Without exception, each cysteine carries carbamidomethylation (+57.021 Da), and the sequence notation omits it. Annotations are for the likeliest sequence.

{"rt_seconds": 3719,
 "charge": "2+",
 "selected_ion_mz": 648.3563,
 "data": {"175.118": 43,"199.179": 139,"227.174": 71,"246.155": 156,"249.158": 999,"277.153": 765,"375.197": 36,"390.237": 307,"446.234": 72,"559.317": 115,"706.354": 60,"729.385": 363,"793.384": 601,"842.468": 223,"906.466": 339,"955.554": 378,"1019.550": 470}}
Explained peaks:
175.118	y1
246.155	y2
375.197	y3
446.234	y4
559.317	y5
706.354	y6
793.384	y7
906.466	y8
1019.550	y9
277.153	b2
390.237	b3
729.385	y7-CH4SO
842.468	y8-CH4SO
955.554	y9-CH4SO
249.158	a2
199.179	int(IL-CO)
227.174	int(IL)
Candidate peptides:
- YILLSM[Oxidation]LAEAR - confident
Modifications: oxidation on M6
Theoretical neutral mass: 1294.6955 Da
Precursor error: +2.0 ppm
Matched intensity: 100%

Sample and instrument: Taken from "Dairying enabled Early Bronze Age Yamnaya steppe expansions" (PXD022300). Protein cleavage by trypsin. Recorded on Q Exactive HF.